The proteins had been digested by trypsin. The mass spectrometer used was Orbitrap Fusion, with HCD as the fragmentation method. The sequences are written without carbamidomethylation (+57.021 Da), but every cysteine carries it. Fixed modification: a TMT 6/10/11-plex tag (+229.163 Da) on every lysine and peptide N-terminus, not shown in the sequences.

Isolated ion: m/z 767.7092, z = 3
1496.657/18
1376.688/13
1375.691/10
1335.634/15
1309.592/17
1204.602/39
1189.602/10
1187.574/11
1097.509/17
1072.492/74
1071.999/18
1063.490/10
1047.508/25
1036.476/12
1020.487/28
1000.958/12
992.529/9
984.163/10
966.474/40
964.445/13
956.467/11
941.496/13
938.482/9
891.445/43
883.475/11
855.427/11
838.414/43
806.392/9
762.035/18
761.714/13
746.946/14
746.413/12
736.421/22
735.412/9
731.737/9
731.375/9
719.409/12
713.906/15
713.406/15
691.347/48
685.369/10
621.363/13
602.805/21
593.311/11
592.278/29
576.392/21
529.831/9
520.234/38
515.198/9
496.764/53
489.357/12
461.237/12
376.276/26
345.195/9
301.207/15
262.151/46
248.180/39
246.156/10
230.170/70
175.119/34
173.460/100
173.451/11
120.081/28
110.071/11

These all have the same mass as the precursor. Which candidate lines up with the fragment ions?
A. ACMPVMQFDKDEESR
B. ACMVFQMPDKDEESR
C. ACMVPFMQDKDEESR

Answer: B
b and y ions matched to peaks: 14 for A, 20 for B and 14 for C.

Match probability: 99%
Fragment ions:
120.08 → F immonium
175.12 → y(1)
230.17 → whole tag
262.15 → y(2)
301.21 → b(1)
461.24 → b(2)
496.76 → y(6)++
520.23 → y(4)
592.28 → b(3)
602.81 → y(8)++
685.37 → int(PDKD)
691.35 → b(4)
731.38 → int(KDEE)
762.04 → precursor-NH3+++
838.41 → b(5)
855.43 → y(12)++
891.45 → b(11)++
938.48 → a(6)
966.47 → b(6)
992.53 → y(6)
1000.96 → y(14)++
1020.49 → b(13)++
1097.51 → b(7)
1187.57 → y(8)-NH3
1204.60 → y(8)
1309.59 → b(9)
1335.63 → y(9)